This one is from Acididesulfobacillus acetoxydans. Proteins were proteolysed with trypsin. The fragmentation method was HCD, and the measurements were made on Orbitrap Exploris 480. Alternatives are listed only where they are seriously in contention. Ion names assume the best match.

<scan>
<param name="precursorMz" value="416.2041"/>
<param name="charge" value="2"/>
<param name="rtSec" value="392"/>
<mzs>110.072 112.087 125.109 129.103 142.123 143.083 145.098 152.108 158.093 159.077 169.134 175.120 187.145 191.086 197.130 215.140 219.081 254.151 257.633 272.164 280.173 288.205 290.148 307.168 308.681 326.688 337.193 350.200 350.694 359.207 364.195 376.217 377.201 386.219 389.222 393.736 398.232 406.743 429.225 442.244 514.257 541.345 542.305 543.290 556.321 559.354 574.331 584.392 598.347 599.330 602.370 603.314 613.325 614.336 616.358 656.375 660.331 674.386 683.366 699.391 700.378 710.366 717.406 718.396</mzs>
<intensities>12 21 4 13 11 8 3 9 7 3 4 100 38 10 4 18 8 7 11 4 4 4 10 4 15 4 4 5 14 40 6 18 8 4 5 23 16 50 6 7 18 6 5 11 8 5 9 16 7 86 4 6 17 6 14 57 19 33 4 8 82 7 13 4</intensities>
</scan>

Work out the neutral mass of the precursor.
830.394 Da, found by subtracting 1.00728 from the m/z and multiplying the difference by 2.

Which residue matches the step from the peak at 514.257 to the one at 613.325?
The spacing comes out at 99.068. That corresponds to valine (V), residue mass 99.068.

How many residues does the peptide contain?
It contains 7 residues.

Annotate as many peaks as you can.
y1 +R = 175.120; y3 +AM = 377.201; y4 +H = 514.257; y4 2+ = 257.633; y5 +V = 613.325; y5 2+ = 307.168; b2 +SM = 219.081; y1-NH3 = 158.093; a2 = 191.086; imm. H = 110.072; imm. R-NH3 = 112.087

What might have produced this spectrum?
SMVHAMR - good